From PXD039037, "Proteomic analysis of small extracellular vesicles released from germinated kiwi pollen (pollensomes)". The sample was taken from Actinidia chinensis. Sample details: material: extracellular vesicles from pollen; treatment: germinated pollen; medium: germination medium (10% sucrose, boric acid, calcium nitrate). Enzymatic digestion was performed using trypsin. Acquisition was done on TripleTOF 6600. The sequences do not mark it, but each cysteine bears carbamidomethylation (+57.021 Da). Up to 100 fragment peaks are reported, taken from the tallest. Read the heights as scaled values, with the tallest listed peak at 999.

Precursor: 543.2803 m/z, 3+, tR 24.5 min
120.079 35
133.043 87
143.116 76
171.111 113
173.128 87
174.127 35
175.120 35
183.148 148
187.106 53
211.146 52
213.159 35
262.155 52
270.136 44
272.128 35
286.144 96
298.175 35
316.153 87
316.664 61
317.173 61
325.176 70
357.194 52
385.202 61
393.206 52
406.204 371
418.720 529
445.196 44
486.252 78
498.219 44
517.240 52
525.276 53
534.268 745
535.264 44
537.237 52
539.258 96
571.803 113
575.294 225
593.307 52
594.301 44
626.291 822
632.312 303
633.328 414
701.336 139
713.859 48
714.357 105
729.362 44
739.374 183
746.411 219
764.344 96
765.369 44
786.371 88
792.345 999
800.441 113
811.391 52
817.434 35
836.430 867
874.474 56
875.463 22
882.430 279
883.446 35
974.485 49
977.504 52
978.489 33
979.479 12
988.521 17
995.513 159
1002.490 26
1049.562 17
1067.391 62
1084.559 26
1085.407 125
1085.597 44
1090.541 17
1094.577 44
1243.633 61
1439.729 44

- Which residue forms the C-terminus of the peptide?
  Arginine, written R.

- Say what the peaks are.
  175.120  y(1)
262.155  y(2)
406.204  y(4)
534.268  y(5)
633.328  y(6)
317.173  y(6)++
746.411  y(7)
874.474  y(9)
988.521  y(10)
571.803  y(12)++
1243.633  y(13)
729.362  y(15)++
171.111  b(2)
286.144  b(3)
385.202  b(4)
486.252  b(5)
811.391  b(9)
882.430  b(10)
995.513  b(11)
1094.577  b(12)
517.240  y(5)-NH3
800.441  y(8)-NH3
1439.729  y(15)-H2O
525.276  b(6)-H2O
977.504  b(11)-H2O
978.489  b(11)-NH3
143.116  a(2)

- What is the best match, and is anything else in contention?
  1) AVDVTGPNGALVQGSSR - 0.90

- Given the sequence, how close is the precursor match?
  The deviation from the calculated m/z of 543.2848 is -8.3 ppm.

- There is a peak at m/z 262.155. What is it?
  m/z 262.155 represents y(2), namely the last 2 residues (SR), charge 1+.

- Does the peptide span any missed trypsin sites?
  It has none.